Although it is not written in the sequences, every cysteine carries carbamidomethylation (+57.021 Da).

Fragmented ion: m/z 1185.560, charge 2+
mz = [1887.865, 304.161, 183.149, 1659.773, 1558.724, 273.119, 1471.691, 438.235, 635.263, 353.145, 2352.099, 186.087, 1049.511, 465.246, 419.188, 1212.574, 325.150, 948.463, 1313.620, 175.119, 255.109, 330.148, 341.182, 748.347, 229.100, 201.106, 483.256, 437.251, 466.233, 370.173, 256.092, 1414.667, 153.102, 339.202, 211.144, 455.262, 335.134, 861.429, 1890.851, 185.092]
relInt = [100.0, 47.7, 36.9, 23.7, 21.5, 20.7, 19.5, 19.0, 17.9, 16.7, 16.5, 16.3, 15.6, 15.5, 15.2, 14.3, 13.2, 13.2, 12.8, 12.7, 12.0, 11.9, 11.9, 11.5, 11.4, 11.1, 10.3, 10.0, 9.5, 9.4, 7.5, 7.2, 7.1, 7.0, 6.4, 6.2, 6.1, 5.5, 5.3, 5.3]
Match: QGSPIPMTSGTTYTSLITDDER
Confidence: 99%
Close rivals: none
Calculated monoisotopic mass: 2369.1057 Da; Intensity explained: 85%; Bonds covered: 18 of 21; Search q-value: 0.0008; Stretches of unproven order: Q1-G2, P6-M7, T18-D19
Peak annotations: 175.119 -> y1 +R, 304.161 -> y2 +E, 419.188 -> y3 +D, 635.263 -> y5 +TD, 748.347 -> y6 +I, 861.429 -> y7 +L, 948.463 -> y8 +S, 1049.511 -> y9 +T, 1212.574 -> y10 +Y, 1313.620 -> y11 +T, 1414.667 -> y12 +T, 1471.691 -> y13 +G, 1558.724 -> y14 +S, 1659.773 -> y15 +T, 1887.865 -> y17 +PM, 186.087 -> b2 +QG, 273.119 -> b3 +S, 370.173 -> b4 +P, 483.256 -> b5 +I, 255.109 -> b3-H2O, 256.092 -> b3-NH3, 353.145 -> b4-NH3, 465.246 -> b5-H2O, 466.233 -> b5-NH3, 455.262 -> a5, 183.149 -> int PI-CO, 185.092 -> int SP, 201.106 -> int PM-CO, 211.144 -> int PI, 229.100 -> int PM, 330.148 -> int PMT

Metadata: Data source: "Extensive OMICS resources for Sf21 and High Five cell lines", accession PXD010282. Organisms in this study: Spodoptera frugiperda and Trichoplusia ni. Conditions of this sample: strain: Sf21; material: cells; extract: tryptic peptides, high pH reversed-phase prefractionated; method: MaxQuant Andromeda peak list, HCD FTMS. The proteins underwent trypsin digestion. Where isotope peaks gave a fragment's charge, it was converted to its singly charged m/z.